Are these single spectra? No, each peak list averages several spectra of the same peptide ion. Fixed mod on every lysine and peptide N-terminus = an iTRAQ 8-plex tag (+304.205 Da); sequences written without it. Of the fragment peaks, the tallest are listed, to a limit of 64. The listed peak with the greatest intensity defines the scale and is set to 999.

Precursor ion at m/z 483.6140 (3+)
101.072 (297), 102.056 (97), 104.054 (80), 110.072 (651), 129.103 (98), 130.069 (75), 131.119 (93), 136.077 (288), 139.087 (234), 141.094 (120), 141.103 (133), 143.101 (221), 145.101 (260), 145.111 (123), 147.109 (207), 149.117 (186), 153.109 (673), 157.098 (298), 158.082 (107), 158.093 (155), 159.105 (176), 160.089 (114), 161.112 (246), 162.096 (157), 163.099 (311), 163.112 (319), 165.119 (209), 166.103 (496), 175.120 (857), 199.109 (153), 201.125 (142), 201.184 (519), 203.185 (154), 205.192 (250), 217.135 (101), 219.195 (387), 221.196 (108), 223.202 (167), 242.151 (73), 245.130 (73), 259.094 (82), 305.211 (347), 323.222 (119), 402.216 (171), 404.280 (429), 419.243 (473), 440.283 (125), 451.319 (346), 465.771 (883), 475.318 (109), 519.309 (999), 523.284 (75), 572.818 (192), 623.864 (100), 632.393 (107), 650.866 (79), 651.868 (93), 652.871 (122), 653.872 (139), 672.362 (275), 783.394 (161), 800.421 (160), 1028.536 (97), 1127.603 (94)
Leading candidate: VDLQNRPFR
Reliability: 99%
Mods: only the fixed ones
Elemental formula: C57[13C]7H105N20[15N]O17
Theoretical neutral mass: 1447.8203 Da
Matched intensity: 35%
Taxon: Escherichia coli
Order taken from the database: Q4-R6, P7-F8
Interpreted peaks:
175.120: y(1)
419.243: y(3)
465.771: y(7)^2+
523.284: y(8)^2+
404.280: b(1)
519.309: b(2)
632.393: b(3)
158.093: y(1)-NH3
402.216: y(3)-NH3
672.362: y(5)-NH3
800.421: y(6)-NH3
1028.536: y(8)-NH3
101.072: immonium Q
305.211: intact tag

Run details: Taxonomy: Escherichia coli. Which fragmentation method? HCD.